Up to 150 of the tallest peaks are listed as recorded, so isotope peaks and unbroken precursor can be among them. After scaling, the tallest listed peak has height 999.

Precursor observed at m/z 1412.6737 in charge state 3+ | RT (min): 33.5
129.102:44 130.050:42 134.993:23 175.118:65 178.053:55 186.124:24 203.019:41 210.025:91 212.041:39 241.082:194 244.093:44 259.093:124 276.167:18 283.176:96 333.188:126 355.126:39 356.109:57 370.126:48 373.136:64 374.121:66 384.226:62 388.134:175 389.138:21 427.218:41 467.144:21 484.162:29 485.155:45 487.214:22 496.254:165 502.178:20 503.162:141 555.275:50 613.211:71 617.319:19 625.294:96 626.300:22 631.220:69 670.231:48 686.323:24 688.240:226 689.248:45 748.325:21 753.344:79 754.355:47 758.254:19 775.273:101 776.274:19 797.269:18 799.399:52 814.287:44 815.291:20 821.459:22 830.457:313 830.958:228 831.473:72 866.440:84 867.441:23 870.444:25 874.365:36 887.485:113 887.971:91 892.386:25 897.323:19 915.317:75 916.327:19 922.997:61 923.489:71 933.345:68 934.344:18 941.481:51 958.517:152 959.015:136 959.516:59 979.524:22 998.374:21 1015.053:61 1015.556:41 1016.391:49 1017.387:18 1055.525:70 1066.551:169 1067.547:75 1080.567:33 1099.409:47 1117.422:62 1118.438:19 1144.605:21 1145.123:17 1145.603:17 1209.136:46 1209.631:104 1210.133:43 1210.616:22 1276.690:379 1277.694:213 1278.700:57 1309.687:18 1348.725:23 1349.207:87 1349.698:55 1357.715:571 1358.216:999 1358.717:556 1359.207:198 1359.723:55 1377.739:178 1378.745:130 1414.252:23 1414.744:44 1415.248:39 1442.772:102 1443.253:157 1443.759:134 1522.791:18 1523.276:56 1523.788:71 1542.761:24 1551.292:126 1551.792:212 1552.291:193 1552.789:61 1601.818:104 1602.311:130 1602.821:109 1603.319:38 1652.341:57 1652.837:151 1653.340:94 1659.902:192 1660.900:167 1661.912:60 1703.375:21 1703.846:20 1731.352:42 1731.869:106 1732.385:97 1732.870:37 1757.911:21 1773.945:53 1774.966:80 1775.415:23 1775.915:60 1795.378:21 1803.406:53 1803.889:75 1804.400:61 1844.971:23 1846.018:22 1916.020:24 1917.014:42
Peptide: [+42.0106]-SEEDQGSGTTTGC[+57.0215]GLPSIEQMLAANPGKTPISLLQEYGTR
Probability: 99%
Formula: C177H287N49O67S2; Precursor mass error: -0.1 ppm; Intensity explained: 80%; Backbone bonds with an ion: 32 of 39; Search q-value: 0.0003; Organism: Mus musculus; Neutral mass: 4234.999 Da; Residues the ladder does not order: G8-T9, G14-L15, P16-I18, P26-K28, P30-I31
Assignments: b1 = 130.050; y1 = 175.118; int. GK = 186.124; b2-H2O = 241.082; int. DQ = 244.093; b2 = 259.093; y2 = 276.167; int. PGK = 283.176; y3 = 333.188; int. EDQ-H2O = 355.126; int. EED-H2O = 356.109; b3-H2O = 370.126; int. EDQ = 373.136; int. EED = 374.121; int. PGKT = 384.226; b3 = 388.134; b3 iso1 = 389.138; int. PSIE = 427.218; b4-H2O = 485.155; y4 = 496.254; int. EEDQ = 502.178; b4 = 503.162; int. PSIEQ = 555.275; b5-H2O = 613.211; y5 = 625.294; y5 iso1 = 626.300; b5 = 631.220; b6-H2O = 670.231; b6 = 688.240; b6 iso1 = 689.248; y6 = 753.344; b7-NH3 = 758.254; b7 = 775.273; b7 iso1 = 776.274; b8-H2O = 814.287; b8-H2O iso1 = 815.291; y15-H2O²⁺ = 821.459; y15²⁺ = 830.457; y15²⁺ iso1 = 830.958; y7 = 866.440; y7 iso1 = 867.441; y16²⁺ = 887.485; y17²⁺ = 922.997; b9 = 933.345; b9 iso1 = 934.344; y18²⁺ = 958.517; y18²⁺ iso1 = 959.015; y18²⁺ iso2 = 959.516; y8 = 979.524; y19²⁺ = 1015.053; y19²⁺ iso1 = 1015.556; b10-H2O = 1016.391; b10-H2O iso1 = 1017.387; y9 = 1066.551; y9 iso1 = 1067.547; y20²⁺ = 1080.567; b11-H2O = 1117.422; y21²⁺ = 1144.605; y22²⁺ = 1209.136; y22²⁺ iso1 = 1209.631; y22²⁺ iso2 = 1210.133; y11 = 1276.690; y11 iso1 = 1277.694; y11 iso2 = 1278.700; y25-NH3²⁺ = 1349.207; y25-NH3²⁺ iso1 = 1349.698; y25²⁺ = 1357.715; y25²⁺ iso1 = 1358.216; y25²⁺ iso2 = 1358.717; y25²⁺ iso3 = 1359.207; y12 = 1377.739; y12 iso1 = 1378.745; y27²⁺ = 1442.772; y28²⁺ = 1522.791; y29-NH3²⁺ = 1542.761; y29²⁺ = 1551.292; y29²⁺ iso1 = 1551.792; y29²⁺ iso2 = 1552.291; y29²⁺ iso3 = 1552.789; y30²⁺ = 1601.818; y30²⁺ iso1 = 1602.311; y30²⁺ iso2 = 1602.821; y30²⁺ iso3 = 1603.319; y31²⁺ = 1652.341; y31²⁺ iso1 = 1652.837; y31²⁺ iso2 = 1653.340; y15 = 1659.902; y15 iso1 = 1660.900; y15 iso2 = 1661.912; y16 = 1773.945; y35²⁺ = 1803.406; y17 = 1844.971; y18 = 1916.020; y18 iso1 = 1917.014

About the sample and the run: Taxonomy: Mus musculus. Conditions of this sample: material: testis lysate; time: 17-18 days postpartum; treatment: anti-DICER immunoprecipitation; extract: immunoprecipitate, on-bead trypsin digest. Digestion of the proteins employed trypsin. MS instrument: Q Exactive HF-X | fragmentation: HCD.